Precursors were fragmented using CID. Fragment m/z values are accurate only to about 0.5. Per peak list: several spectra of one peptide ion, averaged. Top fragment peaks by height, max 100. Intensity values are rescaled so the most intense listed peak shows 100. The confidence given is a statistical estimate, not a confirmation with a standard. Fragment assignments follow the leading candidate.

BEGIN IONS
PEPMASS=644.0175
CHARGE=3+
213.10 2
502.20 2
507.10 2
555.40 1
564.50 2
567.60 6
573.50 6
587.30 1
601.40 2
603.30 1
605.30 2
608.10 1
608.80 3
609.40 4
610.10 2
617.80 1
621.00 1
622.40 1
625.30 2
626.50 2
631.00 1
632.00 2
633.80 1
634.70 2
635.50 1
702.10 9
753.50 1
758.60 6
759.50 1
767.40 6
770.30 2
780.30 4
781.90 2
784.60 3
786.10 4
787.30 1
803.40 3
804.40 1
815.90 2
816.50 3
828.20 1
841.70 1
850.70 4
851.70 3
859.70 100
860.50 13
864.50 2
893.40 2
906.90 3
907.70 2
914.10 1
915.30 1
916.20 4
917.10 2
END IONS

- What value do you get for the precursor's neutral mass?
  Result 1929.031 Da; calc: (m/z − 1.00728) × 3.

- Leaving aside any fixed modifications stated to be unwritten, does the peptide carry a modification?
  Modifications to report: none.

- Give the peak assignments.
  * 573.50 = y16^3
* 608.80 = y11^2
* 702.10 = y13^2
* 758.60 = y14^2
* 803.40 = y7
* 804.40 = y7 isotope
* 815.90 = y15^2
* 859.70 = y16^2
* 916.20 = y17^2

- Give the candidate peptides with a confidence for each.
  VLSDLGEGEKVSDDIIIK
P(correct): 0.99